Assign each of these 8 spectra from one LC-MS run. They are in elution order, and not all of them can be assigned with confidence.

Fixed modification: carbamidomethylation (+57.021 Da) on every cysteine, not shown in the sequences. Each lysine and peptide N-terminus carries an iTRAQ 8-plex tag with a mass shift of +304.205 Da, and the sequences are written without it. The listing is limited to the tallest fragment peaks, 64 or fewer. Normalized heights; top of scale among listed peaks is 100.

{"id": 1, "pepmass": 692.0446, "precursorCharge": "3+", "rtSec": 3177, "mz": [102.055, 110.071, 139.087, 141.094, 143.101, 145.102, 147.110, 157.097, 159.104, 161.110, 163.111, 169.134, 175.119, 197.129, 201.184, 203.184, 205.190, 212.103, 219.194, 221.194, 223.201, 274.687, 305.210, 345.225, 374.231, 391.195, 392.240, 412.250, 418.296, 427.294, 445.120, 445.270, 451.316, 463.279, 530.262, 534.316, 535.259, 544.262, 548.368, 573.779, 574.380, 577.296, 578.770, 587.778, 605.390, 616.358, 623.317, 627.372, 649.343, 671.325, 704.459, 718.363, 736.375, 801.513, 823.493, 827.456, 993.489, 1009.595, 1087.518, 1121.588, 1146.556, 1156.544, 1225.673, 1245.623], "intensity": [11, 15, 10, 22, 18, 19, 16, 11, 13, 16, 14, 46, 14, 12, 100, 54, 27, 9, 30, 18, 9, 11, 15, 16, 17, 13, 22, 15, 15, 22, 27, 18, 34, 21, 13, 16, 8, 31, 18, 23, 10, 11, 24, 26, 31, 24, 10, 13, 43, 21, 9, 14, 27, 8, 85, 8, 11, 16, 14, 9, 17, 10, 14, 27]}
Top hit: SAADSISESVPVGPK with a sodium ion in place of a proton (+21.982 Da); the site is not settled
Match confidence: highly likely, 90%
Assignments: b4+ 649.343 | y1+ 451.316 | y3+ 605.390 | b5+ 736.375 | b1+ 392.240 | b2+ 463.279 | b2-H2O+ 445.270 | y2+ 548.368 | b3+ 534.316 | tag ion 305.210 | y9+ 1225.673 | b5-H2O+ 718.363 | b8+ 1087.518 | y2++ 274.687 | b9-H2O+ 1156.544 | y4+ 704.459 | y5+ 801.513

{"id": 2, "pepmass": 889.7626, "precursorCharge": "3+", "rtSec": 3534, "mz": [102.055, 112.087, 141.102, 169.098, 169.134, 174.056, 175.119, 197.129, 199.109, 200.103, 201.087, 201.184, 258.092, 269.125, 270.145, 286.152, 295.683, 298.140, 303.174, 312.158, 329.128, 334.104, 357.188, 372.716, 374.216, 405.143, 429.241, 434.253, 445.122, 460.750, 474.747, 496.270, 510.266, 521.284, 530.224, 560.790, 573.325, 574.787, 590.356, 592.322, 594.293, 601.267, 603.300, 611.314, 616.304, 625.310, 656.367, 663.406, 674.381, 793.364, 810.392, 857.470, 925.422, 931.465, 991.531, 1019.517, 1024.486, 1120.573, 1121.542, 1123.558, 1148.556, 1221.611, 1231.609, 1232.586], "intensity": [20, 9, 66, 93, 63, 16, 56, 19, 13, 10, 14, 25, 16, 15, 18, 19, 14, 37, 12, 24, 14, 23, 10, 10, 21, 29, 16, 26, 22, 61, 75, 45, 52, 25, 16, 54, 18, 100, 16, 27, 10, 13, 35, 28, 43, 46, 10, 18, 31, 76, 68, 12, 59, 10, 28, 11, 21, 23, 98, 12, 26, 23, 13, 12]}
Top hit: ERTPCAETPAEPVDW[+31.9898]AFAQR
Match confidence: highly likely, 90%
Assignments: b7++ 574.787 | y9+ 1121.542 | int(PA) 169.098 | y6-NH3+ 793.364 | b5++ 474.747 | y6+ 810.392 | int(PA-CO) 141.102 | int(PV-CO) 169.134 | y7+ 925.422 | y1+ 175.119 | b6++ 510.266 | b8++ 625.310 | b8-H2O++ 616.304 | int(PAE) 298.140 | b3-NH3+ 674.381 | int(DW[+31.9898]A) 405.143 | a6+ 991.531 | y5+ 592.322 | b1+ 434.253 | b7+ 1148.556 | y4+ 521.284 | int(PVD) 312.158 | a7+ 1120.573 | int(DW[+31.9898]) 334.104 | y8+ 1024.486 | y3+ 374.216 | imm(E) 102.055 | y2-NH3+ 286.152 | int(PV) 197.129 | int(TPA) 270.145 | a3+ 663.406 | b2-NH3+ 573.325 | int(PVDW[+31.9898]) 530.224 | b2+ 590.356 | int(PC) 258.092 | int(AE) 201.087 | int(PCA) 329.128 | b2++ 295.683 | b8-H2O+ 1231.609 | int(PVDW[+31.9898]A) 601.267 | int(TP) 199.109 | b8-NH3+ 1232.586 | y2+ 303.174 | b6+ 1019.517 | b5-NH3+ 931.465 | y3-NH3+ 357.188 | int(AQ) 200.103 | imm(R-NH3) 112.087

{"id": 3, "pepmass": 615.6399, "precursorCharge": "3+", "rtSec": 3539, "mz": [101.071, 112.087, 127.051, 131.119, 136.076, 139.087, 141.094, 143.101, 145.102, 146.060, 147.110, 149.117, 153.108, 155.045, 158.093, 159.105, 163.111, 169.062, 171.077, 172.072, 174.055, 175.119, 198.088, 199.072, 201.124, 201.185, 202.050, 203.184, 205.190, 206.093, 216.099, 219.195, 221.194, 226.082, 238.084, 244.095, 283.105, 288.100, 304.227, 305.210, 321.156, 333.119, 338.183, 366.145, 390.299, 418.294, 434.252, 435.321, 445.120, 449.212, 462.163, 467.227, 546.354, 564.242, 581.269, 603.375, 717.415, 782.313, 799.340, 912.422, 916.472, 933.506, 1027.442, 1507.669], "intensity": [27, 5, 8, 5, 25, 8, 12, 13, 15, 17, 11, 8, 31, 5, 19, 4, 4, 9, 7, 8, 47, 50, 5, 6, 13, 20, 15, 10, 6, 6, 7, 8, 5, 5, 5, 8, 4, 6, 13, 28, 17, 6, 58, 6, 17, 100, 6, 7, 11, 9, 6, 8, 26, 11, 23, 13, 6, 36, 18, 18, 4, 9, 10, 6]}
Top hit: LQGNTDLW[+31.9898]NEYR
Match confidence: highly likely, 90%
Assignments: b1+ 418.294 | y2+ 338.183 | y1+ 175.119 | y5-NH3+ 782.313 | tag ion 305.210 | imm(Q) 101.071 | b2+ 546.354 | imm(Y) 136.076 | y4+ 581.269 | y1-NH3+ 158.093 | y6+ 912.422 | y5+ 799.340 | a1+ 390.299 | y2-NH3+ 321.156 | b3+ 603.375 | y4-NH3+ 564.242 | y7+ 1027.442 | b6+ 933.506 | y3-H2O+ 449.212 | y3+ 467.227 | int(NE) 244.095 | int(GN) 172.072 | int(NT) 216.099 | b4+ 717.415 | int(W[+31.9898]N) 333.119 | int(W[+31.9898]NE) 462.163 | int(NE-H2O) 226.082 | int(NT-H2O) 198.088 | imm(R-NH3) 112.087 | b6-NH3+ 916.472

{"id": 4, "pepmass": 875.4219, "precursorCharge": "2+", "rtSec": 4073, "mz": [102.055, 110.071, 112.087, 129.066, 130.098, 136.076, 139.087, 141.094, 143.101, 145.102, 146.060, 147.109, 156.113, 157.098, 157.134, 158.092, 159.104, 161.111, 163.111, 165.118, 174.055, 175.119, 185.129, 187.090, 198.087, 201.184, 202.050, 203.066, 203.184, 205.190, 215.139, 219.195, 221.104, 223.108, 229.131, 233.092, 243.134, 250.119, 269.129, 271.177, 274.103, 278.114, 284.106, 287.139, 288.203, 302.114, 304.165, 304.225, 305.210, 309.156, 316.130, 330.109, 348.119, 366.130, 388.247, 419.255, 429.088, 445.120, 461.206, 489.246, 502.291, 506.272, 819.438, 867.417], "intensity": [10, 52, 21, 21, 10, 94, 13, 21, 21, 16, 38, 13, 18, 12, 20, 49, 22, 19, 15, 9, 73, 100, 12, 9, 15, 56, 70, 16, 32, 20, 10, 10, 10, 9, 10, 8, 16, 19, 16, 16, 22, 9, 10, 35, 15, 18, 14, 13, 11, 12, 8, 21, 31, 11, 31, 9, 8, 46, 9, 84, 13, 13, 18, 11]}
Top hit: M[+15.9949]NYSDAIEW[+31.9898]LR
Match confidence: about even, 40%
Assignments: y1+ 175.119 | imm(Y) 136.076 | y3-NH3+ 489.246 | y1-NH3+ 158.092 | int(YSD-H2O) 348.119 | int(SDA) 274.103 | imm(R-NH3) 112.087 | y6+ 819.438 | y2-NH3+ 271.177 | y2+ 288.203 | y3+ 506.272 | b2-CH4SO+ 502.291 | int(YSD) 366.130 | tag ion 305.210 | b5-CH4SO+ 867.417 | imm(E) 102.055 | int(IEW[+31.9898]) 461.206

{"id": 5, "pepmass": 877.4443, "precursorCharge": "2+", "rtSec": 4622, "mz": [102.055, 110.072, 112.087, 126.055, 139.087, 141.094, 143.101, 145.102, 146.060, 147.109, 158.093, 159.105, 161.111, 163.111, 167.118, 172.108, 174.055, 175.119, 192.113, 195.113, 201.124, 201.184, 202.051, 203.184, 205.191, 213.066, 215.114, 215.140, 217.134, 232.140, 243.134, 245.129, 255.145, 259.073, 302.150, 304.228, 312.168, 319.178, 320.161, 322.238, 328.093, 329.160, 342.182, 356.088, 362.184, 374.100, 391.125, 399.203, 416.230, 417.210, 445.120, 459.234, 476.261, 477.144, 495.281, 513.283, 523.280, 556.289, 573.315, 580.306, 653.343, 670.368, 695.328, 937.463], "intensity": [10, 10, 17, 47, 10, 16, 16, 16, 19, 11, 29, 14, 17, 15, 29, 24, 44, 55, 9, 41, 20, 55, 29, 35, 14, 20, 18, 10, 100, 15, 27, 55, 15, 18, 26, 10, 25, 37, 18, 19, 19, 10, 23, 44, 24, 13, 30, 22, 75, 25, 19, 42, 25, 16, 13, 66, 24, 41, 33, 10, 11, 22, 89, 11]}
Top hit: W[+31.9898]GDIEFPPPFGR
Match confidence: highly likely, 90%
Assignments: b3+ 695.328 | y1+ 175.119 | y4-NH3+ 459.234 | y5-NH3+ 556.289 | y5+ 573.315 | y1-NH3+ 158.093 | int(PFG) 302.150 | y4+ 476.261 | y3-NH3+ 362.184 | b1+ 523.280 | int(FPP) 342.182 | y6+ 670.368 | int(PPFG) 399.203 | y2-NH3+ 215.114 | imm(R-NH3) 112.087 | y2+ 232.140 | a1+ 495.281 | b5+ 937.463 | y6-NH3+ 653.343 | imm(E) 102.055 | b2+ 580.306

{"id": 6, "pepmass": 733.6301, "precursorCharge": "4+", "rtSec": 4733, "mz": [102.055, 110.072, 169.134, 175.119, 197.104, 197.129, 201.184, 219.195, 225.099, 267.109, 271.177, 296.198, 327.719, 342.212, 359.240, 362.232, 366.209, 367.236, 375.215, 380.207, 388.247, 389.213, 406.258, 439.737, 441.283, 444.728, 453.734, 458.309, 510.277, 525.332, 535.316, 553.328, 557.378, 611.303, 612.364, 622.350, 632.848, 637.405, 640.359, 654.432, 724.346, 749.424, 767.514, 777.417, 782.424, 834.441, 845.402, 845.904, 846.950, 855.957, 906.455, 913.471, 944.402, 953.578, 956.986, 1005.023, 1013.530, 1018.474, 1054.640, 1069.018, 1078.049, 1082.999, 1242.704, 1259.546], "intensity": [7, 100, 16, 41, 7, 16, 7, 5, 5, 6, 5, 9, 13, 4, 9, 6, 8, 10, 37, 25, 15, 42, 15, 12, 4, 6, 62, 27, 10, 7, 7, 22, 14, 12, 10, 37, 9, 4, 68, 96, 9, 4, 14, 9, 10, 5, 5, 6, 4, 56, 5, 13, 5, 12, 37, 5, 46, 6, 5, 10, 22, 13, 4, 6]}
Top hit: TFSHELSDFGLESTTGEIPVVAIR with a sodium ion in place of a proton (+21.982 Da) (unlocalised)
Match confidence: highly likely, 90%
Assignments: imm(H) 110.072 | y6+ 654.432 | b3+ 640.359 | b5++ 453.734 | y16++ 855.957 | y19++ 1013.530 | b4++ 389.213 | y1+ 175.119 | b3-H2O+ 622.350 | y18++ 956.986 | y4+ 458.309 | b4-H2O++ 380.207 | y20++ 1078.049 | b2+ 553.328 | int(PV) 197.129 | int(PV-CO) 169.134 | b1+ 406.258 | y7+ 767.514 | y5+ 557.378 | y6++ 327.719 | y17++ 913.471 | b17++ 1082.999 | y9+ 953.578 | b8++ 611.303 | int(PVVA) 367.236 | y15++ 782.424 | a3+ 612.364 | b6++ 510.277 | y3+ 359.240 | int(PVV) 296.198 | b4+ 777.417 | b2-H2O+ 535.316 | imm(E) 102.055 | int(SH-CO) 197.104 | a2+ 525.332 | b12++ isotope 845.904 | int(HE) 267.109 | b5-H2O++ 444.728 | b16++ 1018.474 | b5+ 906.455 | y2-NH3+ 271.177 | b12++ 845.402 | y19-NH3++ 1005.023 | y10+ 1054.640 | int(SH) 225.099 | y6-NH3+ 637.405 | y12+ 1242.704 | a4+ 749.424 | y16-H2O++ 846.950 | y4-NH3+ 441.283 | y3-NH3+ 342.212

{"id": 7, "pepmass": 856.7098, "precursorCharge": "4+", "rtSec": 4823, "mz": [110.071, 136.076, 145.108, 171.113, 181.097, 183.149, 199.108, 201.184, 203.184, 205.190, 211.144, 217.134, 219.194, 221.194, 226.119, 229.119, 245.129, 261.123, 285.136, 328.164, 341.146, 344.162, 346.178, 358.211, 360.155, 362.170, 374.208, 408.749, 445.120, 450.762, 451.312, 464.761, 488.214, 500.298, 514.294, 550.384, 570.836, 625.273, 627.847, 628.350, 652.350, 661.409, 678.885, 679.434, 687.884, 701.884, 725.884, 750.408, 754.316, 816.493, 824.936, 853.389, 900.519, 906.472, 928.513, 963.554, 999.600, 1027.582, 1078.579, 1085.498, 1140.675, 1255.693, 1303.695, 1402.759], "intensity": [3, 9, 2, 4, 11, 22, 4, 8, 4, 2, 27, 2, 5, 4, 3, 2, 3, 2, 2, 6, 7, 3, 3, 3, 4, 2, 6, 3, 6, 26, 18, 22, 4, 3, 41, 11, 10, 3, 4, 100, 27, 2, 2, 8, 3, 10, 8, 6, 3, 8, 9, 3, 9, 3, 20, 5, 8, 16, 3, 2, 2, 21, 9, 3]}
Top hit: RAE[-18.0106]DGIVLDFPLYPTFPQDFHEVK
Match confidence: about even, 45%
Not ruled out: RAED[-18.0106]GIVLDFPLYPTFPQDFHEVK (about even, 40%)
Assignments (top candidate): b9++ 628.350 | b7++ 514.294 | y8++ 652.350 | int(PL) 211.144 | int(PL-CO) 183.149 | b6++ 464.761 | b9+ 1255.693 | b6+ 928.513 | b7+ 1027.582 | y2+ 550.384 | int(PT-H2O) 181.097 | b10++ 701.884 | b8++ 570.836 | y11++ 824.936 | a6+ 900.519 | y8+ 1303.695 | imm(Y) 136.076 | y9++ 725.884 | a7+ 999.600 | y3+ 679.434 | y4+ 816.493 | int(PQD) 341.146 | int(PTF-H2O) 328.164 | int(PLY) 374.208 | b11++ 750.408 | y5+ 963.554 | int(PT) 199.108 | int(FPQD) 488.214 | int(DFP) 360.155 | int(GI) 171.113 | int(PQDFHE) 754.316 | imm(H) 110.071 | int(FP) 245.129 | int(YPT-H2O) 344.162 | int(FPL) 358.211 | int(PQ) 226.119 | y12++ 906.472 | y6+ 1078.579 | int(PQDFH) 625.273 | y4++ 408.749 | b10+ 1402.759 | int(PTF) 346.178 | int(LD) 229.119 | int(FH) 285.136 | y3-H2O+ 661.409 | int(YPT) 362.170 | int(FP-CO) 217.134 | b8+ 1140.675 | int(YP) 261.123

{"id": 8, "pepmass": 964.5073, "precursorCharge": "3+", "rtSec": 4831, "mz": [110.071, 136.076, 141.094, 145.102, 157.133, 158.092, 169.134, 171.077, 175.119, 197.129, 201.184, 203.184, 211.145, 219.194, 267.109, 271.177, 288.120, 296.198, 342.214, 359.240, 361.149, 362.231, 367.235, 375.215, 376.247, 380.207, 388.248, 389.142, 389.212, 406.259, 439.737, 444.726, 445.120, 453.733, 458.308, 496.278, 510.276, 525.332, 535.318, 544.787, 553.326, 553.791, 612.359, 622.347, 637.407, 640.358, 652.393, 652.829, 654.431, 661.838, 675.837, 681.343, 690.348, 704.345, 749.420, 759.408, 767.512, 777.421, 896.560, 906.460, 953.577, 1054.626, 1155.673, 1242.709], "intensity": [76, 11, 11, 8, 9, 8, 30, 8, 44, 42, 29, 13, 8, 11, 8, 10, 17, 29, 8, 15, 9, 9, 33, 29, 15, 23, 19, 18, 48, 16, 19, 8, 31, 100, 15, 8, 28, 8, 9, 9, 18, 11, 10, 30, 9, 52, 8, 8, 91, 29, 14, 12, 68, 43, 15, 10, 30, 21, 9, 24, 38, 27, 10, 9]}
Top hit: TFSHELSD[-18.0106]FGLESTTGEIPVVAIR
Match confidence: about even, 55%
Not ruled out: TFSHELS[-18.0106]DFGLESTTGEIPVVAIR (less likely, 35%)
Assignments (top candidate): b5++ 453.733 | y6+ 654.431 | imm(H) 110.071 | b3+ 640.358 | b4++ 389.212 | y1+ 175.119 | b10++ 704.345 | int(PV) 197.129 | y9+ 953.577 | int(PVVA) 367.235 | y7+ 767.512 | b3-H2O+ 622.347 | int(PV-CO) 169.134 | int(PVV) 296.198 | b6++ 510.276 | y10+ 1054.626 | b5+ 906.460 | b4-H2O++ 380.207 | b4+ 777.421 | b2+ 553.326 | int(SD[-18.0106]FG) 389.142 | int(TGE) 288.120 | b1+ 406.259 | a4+ 749.420 | y3+ 359.240 | y4+ 458.308 | b9++ 675.837 | b7++ 553.791 | b4-H2O+ 759.408 | a3+ 612.359 | y2-NH3+ 271.177 | y11+ 1155.673 | b2-H2O+ 535.318 | y6-NH3+ 637.407 | b7-H2O++ 544.787 | y12+ 1242.709 | y8+ 896.560 | a2+ 525.332 | y1-NH3+ 158.092 | y3-NH3+ 342.214 | int(IP) 211.145 | b5-H2O++ 444.726 | int(HE) 267.109

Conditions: The analysed material came from Rattus rattus. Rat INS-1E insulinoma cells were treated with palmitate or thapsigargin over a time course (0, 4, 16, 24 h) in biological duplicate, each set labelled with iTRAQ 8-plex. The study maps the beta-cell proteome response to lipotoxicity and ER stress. Sample conditions: material: INS-1E insulinoma cells; strain: INS-1E. The proteins underwent trypsin digestion. Recorded with HCD fragmentation (instrument: LTQ Orbitrap Velos).